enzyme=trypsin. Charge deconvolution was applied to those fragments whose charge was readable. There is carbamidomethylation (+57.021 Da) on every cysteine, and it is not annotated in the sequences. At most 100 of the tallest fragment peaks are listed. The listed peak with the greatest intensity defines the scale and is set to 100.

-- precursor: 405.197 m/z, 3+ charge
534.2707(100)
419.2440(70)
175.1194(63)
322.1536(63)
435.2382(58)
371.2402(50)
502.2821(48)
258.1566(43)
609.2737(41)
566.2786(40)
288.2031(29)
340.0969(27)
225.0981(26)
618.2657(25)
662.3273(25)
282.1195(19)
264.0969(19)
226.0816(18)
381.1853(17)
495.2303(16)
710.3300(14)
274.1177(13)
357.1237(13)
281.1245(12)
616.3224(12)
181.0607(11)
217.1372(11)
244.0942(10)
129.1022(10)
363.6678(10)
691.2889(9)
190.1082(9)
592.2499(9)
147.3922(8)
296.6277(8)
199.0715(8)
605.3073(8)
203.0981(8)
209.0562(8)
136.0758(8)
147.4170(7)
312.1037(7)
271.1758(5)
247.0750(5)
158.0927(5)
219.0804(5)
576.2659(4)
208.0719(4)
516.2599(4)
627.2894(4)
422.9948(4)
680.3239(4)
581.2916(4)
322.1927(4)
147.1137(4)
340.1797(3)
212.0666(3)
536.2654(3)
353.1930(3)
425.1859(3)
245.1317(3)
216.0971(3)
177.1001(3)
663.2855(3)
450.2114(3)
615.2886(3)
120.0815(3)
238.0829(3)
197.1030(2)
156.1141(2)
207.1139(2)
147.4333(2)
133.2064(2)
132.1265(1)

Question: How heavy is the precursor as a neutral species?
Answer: 1212.569 Da, obtained as 3 × (m/z − 1.00728).

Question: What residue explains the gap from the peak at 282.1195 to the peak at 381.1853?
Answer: It works out to 99.0658, which fits valine (V) (residue mass 99.0684).

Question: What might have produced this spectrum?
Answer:
* SHGVNNADMIR | near certain, 99%

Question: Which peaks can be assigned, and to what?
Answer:
- 175.12: y1+
- 288.20: y2+
- 419.24: y3+
- 534.27: y4+
- 605.31: y5+
- 225.10: b2+
- 282.12: b3+
- 381.19: b4+
- 495.23: b5+
- 609.27: b6+
- 158.09: y1-NH3+
- 271.18: y2-NH3+
- 516.26: y4-H2O+
- 592.25: b6-NH3+
- 296.63: b6-NH3++
- 663.29: b7-NH3+
- 197.10: a2+
- 353.19: a4+

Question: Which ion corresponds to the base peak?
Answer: m/z 534.2707 corresponds to y4+, i.e. the last 4 residues (DMIR), charge 1+.